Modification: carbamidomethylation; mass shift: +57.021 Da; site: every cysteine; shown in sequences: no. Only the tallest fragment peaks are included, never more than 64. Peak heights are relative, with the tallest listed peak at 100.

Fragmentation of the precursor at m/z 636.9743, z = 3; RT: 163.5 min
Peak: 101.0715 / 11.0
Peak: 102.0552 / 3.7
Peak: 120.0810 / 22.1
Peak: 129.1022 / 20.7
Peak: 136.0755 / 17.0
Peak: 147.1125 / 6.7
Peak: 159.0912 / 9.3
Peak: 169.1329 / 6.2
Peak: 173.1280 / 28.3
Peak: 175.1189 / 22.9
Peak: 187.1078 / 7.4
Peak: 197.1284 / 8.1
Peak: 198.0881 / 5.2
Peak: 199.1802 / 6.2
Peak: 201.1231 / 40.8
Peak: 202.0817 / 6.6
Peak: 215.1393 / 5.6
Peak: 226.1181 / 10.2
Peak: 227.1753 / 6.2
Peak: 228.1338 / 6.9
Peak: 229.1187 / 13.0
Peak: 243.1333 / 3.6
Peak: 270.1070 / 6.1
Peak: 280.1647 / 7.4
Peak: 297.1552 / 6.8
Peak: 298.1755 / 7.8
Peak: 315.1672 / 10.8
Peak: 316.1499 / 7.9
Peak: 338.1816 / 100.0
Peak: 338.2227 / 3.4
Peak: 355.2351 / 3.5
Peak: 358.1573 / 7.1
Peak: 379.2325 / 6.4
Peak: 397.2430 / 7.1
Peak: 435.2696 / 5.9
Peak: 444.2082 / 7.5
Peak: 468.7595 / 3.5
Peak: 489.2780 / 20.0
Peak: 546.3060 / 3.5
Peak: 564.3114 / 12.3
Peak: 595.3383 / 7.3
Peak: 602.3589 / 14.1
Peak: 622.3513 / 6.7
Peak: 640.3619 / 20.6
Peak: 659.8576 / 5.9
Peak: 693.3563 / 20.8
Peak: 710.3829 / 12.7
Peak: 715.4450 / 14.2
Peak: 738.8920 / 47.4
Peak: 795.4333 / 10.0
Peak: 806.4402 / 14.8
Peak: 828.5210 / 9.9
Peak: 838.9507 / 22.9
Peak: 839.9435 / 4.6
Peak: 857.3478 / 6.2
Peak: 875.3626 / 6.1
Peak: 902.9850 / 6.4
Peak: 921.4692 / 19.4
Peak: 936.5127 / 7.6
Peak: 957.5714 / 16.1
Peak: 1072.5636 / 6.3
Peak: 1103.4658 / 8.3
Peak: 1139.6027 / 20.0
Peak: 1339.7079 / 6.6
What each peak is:
175.1189,y1
120.0810,imm(F)
693.3563,y5
921.4692,y7
806.4402,y6
564.3114,y4
159.0912,imm(W)
1103.4658,b10
358.1573,internal-DLE
202.0817,internal-GSG
857.3478,b8-18
875.3626,b8
435.2696,y3
102.0552,imm(E)
546.3060,y4-18
Rank 1: WDRN[Deamidated]GSGTLDLEEFLR, likely, 80%

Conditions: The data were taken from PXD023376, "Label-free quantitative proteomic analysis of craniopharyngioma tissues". The material is from Homo sapiens. Frozen tumor tissue digested with trypsin; label-free nanoLC-MS/MS on Ultimate 3000 RSLC with EASY-Spray C18 50 cm column coupled to Q Exactive Plus, data-dependent top-15 HCD acquisition. The sample: material: tumor tissue; clinical group: adamantinomatous craniopharyngioma. Digestion: trypsin. Instrument: Q Exactive Plus (fragmentation by HCD).